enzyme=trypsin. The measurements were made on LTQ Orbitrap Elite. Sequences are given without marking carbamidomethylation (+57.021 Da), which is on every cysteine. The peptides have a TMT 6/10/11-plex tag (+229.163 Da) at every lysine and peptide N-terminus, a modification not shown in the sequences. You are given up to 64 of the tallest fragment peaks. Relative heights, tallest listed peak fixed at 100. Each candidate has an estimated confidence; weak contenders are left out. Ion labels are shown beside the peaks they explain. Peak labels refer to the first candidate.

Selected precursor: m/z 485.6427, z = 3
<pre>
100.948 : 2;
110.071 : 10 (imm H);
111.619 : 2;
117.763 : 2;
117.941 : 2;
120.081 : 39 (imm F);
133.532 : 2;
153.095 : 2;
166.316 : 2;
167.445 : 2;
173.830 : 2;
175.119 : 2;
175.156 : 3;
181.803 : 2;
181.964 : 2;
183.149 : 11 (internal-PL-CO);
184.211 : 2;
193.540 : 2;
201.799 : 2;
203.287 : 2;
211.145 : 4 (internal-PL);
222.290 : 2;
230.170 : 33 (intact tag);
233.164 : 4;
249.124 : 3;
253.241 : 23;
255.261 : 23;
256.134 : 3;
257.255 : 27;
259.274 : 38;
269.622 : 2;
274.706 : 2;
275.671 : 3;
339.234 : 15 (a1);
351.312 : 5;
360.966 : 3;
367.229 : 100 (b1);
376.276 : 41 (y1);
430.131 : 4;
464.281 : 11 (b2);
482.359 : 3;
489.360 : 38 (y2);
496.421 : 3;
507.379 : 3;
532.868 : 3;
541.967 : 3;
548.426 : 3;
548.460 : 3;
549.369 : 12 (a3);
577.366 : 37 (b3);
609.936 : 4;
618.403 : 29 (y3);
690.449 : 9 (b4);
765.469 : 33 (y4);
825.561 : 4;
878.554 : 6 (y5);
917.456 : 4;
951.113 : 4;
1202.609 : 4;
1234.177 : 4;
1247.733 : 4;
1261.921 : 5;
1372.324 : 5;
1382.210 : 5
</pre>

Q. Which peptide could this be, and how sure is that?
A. HPLIFEIK [0.99]

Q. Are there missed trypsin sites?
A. No.

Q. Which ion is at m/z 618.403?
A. m/z: 618.403 | Ion: y3 | Description: the last 3 residues (EIK), charge 1+